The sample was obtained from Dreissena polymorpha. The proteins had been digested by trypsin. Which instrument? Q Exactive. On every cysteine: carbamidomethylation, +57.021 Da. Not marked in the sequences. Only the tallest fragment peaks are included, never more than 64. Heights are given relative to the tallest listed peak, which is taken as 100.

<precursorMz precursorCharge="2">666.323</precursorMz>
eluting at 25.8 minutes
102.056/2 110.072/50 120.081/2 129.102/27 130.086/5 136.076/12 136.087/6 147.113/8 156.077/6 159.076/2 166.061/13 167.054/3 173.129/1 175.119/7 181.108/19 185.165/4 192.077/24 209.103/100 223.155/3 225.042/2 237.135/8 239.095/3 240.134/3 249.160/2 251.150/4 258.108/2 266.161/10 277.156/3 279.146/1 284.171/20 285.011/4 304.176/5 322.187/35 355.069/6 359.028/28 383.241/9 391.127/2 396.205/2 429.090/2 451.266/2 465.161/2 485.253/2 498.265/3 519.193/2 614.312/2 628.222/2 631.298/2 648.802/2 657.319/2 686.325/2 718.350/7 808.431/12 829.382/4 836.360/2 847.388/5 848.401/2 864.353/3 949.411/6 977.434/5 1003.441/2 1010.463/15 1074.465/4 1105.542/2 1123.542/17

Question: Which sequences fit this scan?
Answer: AHLYEGYDVHK
Probability correct: 99%

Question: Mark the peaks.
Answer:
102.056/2 [imm. E] 110.072/50 [imm. H] 120.081/2 [none] 129.102/27 [y_1-18] 130.086/5 [y_1-17] 136.076/12 [imm. Y] 136.087/6 [none] 147.113/8 [y_1] 156.077/6 [none] 159.076/2 [none] 166.061/13 [none] 167.054/3 [none] 173.129/1 [none] 175.119/7 [none] 181.108/19 [a_2] 185.165/4 [none] 192.077/24 [none] 209.103/100 [b_2] 223.155/3 [int. HL-28] 225.042/2 [none] 237.135/8 [int. VH] 239.095/3 [none] 240.134/3 [none] 249.160/2 [int. LY-28] 251.150/4 [int. HL] 258.108/2 [none] 266.161/10 [y_2-18] 277.156/3 [int. LY] 279.146/1 [none] 284.171/20 [y_2] 285.011/4 [none] 304.176/5 [b_3-18] 322.187/35 [b_3] 355.069/6 [none] 359.028/28 [none] 383.241/9 [y_3] 391.127/2 [none] 396.205/2 [none] 429.090/2 [none] 451.266/2 [none] 465.161/2 [int. EGYD] 485.253/2 [b_4] 498.265/3 [y_4] 519.193/2 [none] 614.312/2 [none] 628.222/2 [none] 631.298/2 [none] 648.802/2 [none] 657.319/2 [precursor-18^2] 686.325/2 [none] 718.350/7 [y_6] 808.431/12 [none] 829.382/4 [y_7-18] 836.360/2 [none] 847.388/5 [y_7] 848.401/2 [none] 864.353/3 [none] 949.411/6 [b_8] 977.434/5 [none] 1003.441/2 [none] 1010.463/15 [y_8] 1074.465/4 [none] 1105.542/2 [y_9-18] 1123.542/17 [y_9]

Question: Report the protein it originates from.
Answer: Purine nucleoside phosphorylase (DPMN_126390, A0A9D4JY33), residues 113 to 123.

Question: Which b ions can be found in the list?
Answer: b2, b3, b4 and b8.